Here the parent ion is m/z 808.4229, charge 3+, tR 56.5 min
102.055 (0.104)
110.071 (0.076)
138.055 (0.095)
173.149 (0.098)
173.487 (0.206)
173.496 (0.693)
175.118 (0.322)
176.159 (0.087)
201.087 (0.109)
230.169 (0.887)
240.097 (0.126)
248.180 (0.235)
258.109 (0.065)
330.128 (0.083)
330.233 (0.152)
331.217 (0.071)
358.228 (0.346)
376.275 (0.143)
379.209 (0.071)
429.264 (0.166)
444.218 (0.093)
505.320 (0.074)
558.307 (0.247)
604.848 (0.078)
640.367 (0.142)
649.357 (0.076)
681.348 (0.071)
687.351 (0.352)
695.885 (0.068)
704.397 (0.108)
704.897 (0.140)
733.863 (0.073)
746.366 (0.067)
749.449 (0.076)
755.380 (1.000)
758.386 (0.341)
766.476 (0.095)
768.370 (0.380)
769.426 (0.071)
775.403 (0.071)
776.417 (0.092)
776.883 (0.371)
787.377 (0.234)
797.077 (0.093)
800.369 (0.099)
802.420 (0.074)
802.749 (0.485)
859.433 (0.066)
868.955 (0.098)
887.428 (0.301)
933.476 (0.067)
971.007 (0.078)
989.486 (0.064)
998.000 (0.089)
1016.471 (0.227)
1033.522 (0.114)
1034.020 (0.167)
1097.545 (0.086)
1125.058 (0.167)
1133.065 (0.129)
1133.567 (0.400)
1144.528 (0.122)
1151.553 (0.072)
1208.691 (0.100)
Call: [+229.1629]-QAEEAEEQANTNLSK[+229.1629]FR
How sure: confident, 99%
Runners-up: none close
Modifications: a TMT 6/10/11-plex tag on the N-terminus and a TMT 6/10/11-plex tag on K15 | Precursor mass error: -1.0 ppm | Bond coverage: 11 of 16 | Observed mass: 2422.247 Da
Peak annotations: imm. E at 102.055, y1 at 175.118, cleaved tag at 230.169, int AEE at 330.128, a1 at 330.233, b1 at 358.228, b2 at 429.264, b3 at 558.307, y8²⁺ at 604.848, y9²⁺ at 640.367, b4 at 687.351, y10-NH3²⁺ at 695.885, y10²⁺ at 704.397, y10²⁺ M+1 at 704.897, y4-NH3 at 749.449, b5 at 758.386, y4 at 766.476, precursor-H2O³⁺ at 802.420, precursor-NH3³⁺ at 802.749, a6 at 859.433, y13²⁺ at 868.955, b6 at 887.428, y14²⁺ at 933.476, y15-NH3²⁺ at 989.486, y15²⁺ at 998.000, b7 at 1016.471, y16²⁺ at 1033.522, y16²⁺ M+1 at 1034.020, b8 at 1144.528, y8 at 1208.691

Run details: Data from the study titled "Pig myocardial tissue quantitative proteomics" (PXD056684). Derived from Sus scrofa domesticus. Recorded for this sample: strain: Large White; material: myocardial tissue. Protease used: trypsin. The mass spectrometer used was Orbitrap Fusion, with HCD as the fragmentation method.